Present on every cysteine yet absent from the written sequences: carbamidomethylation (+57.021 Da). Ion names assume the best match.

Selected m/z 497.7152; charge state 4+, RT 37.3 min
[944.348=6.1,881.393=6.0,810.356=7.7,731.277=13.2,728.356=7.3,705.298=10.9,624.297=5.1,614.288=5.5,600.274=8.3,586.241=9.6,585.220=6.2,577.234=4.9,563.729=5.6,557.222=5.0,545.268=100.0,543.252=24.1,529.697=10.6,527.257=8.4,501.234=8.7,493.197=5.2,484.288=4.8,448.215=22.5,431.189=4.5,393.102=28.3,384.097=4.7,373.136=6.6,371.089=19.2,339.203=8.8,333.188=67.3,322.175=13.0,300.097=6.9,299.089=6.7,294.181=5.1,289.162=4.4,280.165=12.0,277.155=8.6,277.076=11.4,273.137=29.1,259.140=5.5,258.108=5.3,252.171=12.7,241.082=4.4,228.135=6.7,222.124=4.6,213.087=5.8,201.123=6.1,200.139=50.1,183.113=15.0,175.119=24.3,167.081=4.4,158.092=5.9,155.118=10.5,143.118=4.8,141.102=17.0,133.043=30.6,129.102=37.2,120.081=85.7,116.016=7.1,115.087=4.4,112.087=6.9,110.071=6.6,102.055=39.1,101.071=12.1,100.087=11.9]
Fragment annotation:
175.12  y1 +R
333.19  y3 +GT
448.22  y4 +D
545.27  y5 +P
273.14  y5++
705.30  y6 +C
228.14  b2 +NL
484.29  b4 +KQ
728.36  b6 +ED
158.09  y1-NH3
259.14  y2-NH3
431.19  y4-NH3
527.26  y5-H2O
339.20  b3-NH3
200.14  a2
213.09  int PD
258.11  int QE
373.14  int QED
101.07  imm(Q)
102.06  imm(E)
112.09  imm(R-NH3)
120.08  imm(F)
133.04  imm(C(cam))
Assignment: NLKQEDFELLCPDGTR with an iron(III) ion in place of three protons (+52.911 Da); the site is not settled (highly likely)
Neutral mass: 1986.832 Da

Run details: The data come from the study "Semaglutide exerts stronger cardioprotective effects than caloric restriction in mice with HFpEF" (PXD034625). This sample is of Mus musculus origin. Experimental condition: material: blood plasma. Protease for the digest: trypsin. The technique used to fragment the peptides was HCD.